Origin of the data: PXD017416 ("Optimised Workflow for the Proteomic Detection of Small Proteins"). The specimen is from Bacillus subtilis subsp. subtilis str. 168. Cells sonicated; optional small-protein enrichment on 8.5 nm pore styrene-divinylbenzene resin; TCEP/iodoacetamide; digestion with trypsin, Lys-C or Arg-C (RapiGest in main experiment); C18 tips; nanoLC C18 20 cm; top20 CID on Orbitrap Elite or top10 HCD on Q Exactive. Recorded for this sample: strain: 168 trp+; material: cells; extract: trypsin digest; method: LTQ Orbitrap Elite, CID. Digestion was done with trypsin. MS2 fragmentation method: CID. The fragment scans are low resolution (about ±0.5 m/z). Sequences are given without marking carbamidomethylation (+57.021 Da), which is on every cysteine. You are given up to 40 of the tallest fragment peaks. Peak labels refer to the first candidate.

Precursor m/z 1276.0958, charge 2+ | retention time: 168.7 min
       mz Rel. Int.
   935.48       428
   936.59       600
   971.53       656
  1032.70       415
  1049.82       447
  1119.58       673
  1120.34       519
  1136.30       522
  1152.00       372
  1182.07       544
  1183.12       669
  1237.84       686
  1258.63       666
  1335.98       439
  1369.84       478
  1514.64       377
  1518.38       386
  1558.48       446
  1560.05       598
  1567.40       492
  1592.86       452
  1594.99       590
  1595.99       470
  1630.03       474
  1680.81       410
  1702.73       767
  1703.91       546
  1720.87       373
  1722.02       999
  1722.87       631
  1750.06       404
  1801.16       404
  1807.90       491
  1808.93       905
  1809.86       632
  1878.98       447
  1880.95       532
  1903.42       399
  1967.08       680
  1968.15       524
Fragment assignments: 935.48 y8, 1119.58 y10 +AL, 1592.86 y14, 1720.87 y16 +GA, 1807.90 y17 +S, 1878.98 y18 +A
Likeliest peptide: GAEITISASGADENDALNALEETMK with an M+1 precursor
ID confidence: 55%